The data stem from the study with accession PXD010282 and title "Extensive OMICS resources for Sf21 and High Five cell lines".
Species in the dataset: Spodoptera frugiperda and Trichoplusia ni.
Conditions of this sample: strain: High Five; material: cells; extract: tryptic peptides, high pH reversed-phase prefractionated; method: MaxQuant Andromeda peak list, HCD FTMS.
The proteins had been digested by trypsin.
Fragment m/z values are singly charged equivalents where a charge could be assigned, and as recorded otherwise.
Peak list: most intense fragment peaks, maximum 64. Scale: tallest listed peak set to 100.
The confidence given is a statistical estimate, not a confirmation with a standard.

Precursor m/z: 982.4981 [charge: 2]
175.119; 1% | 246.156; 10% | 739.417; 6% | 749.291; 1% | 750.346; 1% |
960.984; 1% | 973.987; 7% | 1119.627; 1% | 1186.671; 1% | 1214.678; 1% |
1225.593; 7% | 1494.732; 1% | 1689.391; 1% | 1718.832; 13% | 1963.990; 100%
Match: RVLTPGDYNVVPYEDAR (fairly high, 90%)
PTMs: none
Error: +0.9 ppm
Bonds covered: 4 of 16
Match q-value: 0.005
Protein match: 70 kDa peptidyl-prolyl isomerase-like (LOC113504947, A0A7E5WRK4)
Protein's organism: Trichoplusia ni
Neutral mass: 1962.982 Da
Order not shown by the fragments: R1-D7, Y8-V11, P12-D15
Peak assignments:
175.119; 1% (y1) | 246.156; 10% (y2) | 739.417; 6% (b7) | 749.291; 1% (unknown) | 750.346; 1% (y6) |
960.984; 1% (unknown) | 973.987; 7% (precursor-NH3^2) | 1119.627; 1% (unknown) | 1186.671; 1% (unknown) | 1214.678; 1% (unknown) |
1225.593; 7% (y10) | 1494.732; 1% (unknown) | 1689.391; 1% (unknown) | 1718.832; 13% (b15) | 1963.990; 100% (precursor)